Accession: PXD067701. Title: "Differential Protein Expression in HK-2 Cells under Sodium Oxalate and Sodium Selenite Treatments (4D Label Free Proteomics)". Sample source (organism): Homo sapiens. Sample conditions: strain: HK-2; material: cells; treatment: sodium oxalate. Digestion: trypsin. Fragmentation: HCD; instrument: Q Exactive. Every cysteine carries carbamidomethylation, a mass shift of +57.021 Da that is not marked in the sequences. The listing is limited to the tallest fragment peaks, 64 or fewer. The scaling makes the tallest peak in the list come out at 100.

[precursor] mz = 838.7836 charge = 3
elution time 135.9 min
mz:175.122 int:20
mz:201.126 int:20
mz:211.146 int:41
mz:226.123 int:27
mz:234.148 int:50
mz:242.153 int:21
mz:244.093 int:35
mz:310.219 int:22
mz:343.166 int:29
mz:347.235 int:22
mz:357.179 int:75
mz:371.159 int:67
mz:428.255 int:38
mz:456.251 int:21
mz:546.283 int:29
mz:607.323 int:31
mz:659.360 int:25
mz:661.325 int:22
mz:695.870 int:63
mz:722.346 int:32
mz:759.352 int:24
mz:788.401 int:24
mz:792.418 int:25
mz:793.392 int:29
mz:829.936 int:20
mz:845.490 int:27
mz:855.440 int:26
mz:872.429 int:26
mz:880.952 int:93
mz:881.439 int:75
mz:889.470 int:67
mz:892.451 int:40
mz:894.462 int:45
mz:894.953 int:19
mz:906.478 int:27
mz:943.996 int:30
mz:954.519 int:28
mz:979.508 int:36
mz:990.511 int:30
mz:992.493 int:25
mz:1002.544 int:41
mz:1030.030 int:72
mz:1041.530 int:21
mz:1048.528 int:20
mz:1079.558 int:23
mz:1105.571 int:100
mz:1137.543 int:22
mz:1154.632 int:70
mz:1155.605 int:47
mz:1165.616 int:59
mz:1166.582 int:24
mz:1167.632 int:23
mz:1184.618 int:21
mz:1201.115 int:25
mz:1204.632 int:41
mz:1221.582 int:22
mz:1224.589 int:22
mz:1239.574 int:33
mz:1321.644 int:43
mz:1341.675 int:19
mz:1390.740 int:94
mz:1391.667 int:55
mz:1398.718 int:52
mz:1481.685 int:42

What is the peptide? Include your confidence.
LGADVTAVEFLGHVGGVGIDMEISK (99%)

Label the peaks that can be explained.
ion	m/z
y2	234.148
y3	347.235
y5	607.323
y6	722.346
y8	892.451
y10	1048.528
y11	1105.571
y12	1204.632
y13	1341.675
y14	1398.718
y16(2+)	829.936
y17(2+)	894.462
y18(2+)	943.996
y19(2+)	979.508
y20(2+)	1030.030
y21(2+)	1079.558
y24(2+)	1201.115
b3	242.153
b4	357.179
b5	456.251
b20(2+)	954.519
b24(2+)	1184.618
b12-H2O	1155.605
a5	428.255
internal-GAD	244.093
internal-GADV	343.166
Likely also present: LAQDDLHIMDSLELPTGDPQYLTELAHYR, charge 4, m/z 839.43; its peaks: y1 175.122, y4 546.283, b7 793.392, b8 906.478, y8 1002.544, y9 1165.616, b11 1239.574